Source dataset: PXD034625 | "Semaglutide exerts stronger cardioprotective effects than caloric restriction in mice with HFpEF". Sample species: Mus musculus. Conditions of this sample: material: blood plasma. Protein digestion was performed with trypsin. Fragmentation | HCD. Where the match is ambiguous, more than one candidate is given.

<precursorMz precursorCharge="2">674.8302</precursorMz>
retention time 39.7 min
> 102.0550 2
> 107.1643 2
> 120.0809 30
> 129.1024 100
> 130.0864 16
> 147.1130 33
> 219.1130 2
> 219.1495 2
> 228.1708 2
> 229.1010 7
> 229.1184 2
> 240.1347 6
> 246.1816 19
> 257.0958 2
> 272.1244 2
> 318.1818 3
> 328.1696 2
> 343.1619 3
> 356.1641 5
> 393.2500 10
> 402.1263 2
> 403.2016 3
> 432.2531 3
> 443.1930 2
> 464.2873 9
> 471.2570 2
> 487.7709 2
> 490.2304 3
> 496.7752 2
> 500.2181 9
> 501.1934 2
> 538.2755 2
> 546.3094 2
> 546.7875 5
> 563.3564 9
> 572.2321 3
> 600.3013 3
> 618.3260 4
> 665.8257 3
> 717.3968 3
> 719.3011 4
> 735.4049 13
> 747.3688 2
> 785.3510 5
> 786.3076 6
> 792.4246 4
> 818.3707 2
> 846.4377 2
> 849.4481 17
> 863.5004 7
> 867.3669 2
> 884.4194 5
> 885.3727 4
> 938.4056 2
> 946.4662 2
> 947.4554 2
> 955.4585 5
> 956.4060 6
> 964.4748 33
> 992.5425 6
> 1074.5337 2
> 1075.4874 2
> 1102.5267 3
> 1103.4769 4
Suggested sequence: C[+39.9949]LKDGGGDVAFVK
Confidence: 75%
Marked peaks:
120.0809 immonium F
129.1024 y1-H2O
130.0864 y1-NH3
147.1130 y1
219.1130 internal AF
228.1708 y2-H2O
229.1010 a2
246.1816 y2
257.0958 b2
272.1244 internal GDV
318.1818 internal VAF
343.1619 internal GDVA
393.2500 y3
443.1930 b9²⁺
464.2873 y4
500.2181 b4
538.2755 y11-NH3²⁺
546.7875 y11²⁺
563.3564 y5
665.8257 p-H2O²⁺
717.3968 y7-H2O
735.4049 y7
786.3076 b8
792.4246 y8
849.4481 y9
867.3669 b9-H2O
885.3727 b9
938.4056 b10-H2O
946.4662 y10-H2O
947.4554 y10-NH3
964.4748 y10
1075.4874 a11
1103.4769 b11